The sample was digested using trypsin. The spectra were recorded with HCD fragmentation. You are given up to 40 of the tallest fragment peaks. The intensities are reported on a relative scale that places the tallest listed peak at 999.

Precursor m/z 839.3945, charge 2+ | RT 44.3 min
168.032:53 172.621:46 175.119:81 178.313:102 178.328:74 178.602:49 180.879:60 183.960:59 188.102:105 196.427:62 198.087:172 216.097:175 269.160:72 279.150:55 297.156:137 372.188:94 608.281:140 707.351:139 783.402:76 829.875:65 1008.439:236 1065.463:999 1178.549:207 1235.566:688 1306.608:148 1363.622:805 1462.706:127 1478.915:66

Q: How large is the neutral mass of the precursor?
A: The calculation (m/z − 1.00728) × 2 returns 1676.774 Da.

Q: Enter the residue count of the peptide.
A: Residue count: 17.

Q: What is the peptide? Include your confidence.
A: NTVGAGLGGEDVSNTMR
Probability: 0.99

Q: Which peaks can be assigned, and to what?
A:
mz,ion
1065.463,y10
1363.622,y14
1235.566,y12
1008.439,y9
1178.549,y11
216.097,b2
198.087,b2-H2O
1306.608,y13
608.281,y5
707.351,y6
297.156,b3-H2O
1462.706,y15
188.102,a2
372.188,b4
175.119,y1

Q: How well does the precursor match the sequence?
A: Theoretical m/z = 839.3967, thus error = -2.6 ppm.

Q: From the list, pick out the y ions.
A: y1, y5, y6, y9, y10, y11, y12, y13, y14 and y15.